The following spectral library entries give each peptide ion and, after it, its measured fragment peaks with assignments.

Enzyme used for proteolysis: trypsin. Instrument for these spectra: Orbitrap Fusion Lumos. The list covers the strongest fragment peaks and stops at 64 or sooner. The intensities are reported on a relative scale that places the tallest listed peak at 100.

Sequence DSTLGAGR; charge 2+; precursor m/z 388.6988
101.071=1 <internal-GA-CO>
112.087=2 <imm. R-NH3>
113.071=1
115.050=2
115.086=1
116.070=2
129.065=1 <internal-GA>
129.102=11
130.050=5
139.051=1
143.081=1
153.065=1
157.060=7
158.092=6 <y1-NH3>
169.133=5
171.076=2
171.112=2 <internal-LG>
172.107=2
175.071=15 <a2>
175.119=20 <y1>
185.055=5 <b2-H2O>
187.144=13 <internal-TL-CO>
197.128=4 <internal-TL-H2O>
203.066=5 <b2>
215.113=8 <y2-NH3>
215.139=2 <internal-TL>
222.087=1
232.140=4 <y2>
237.145=3 <y5^2>
238.155=3
240.097=6
241.080=1
242.077=1
258.108=3
268.092=15
286.103=20 <b3-H2O>
286.149=3 <y3-NH3>
303.177=9 <y3>
304.113=1 <b3>
325.161=4
326.148=1
335.169=1
343.171=7 <y4-NH3>
360.198=100 <y4>
370.183=1
371.174=3
456.256=2 <y5-NH3>
473.282=46 <y5>
530.299=3
548.318=11
556.319=5 <y6-H2O>
574.330=21 <y6>
625.341=4
671.346=2
Estimated confidence: almost certain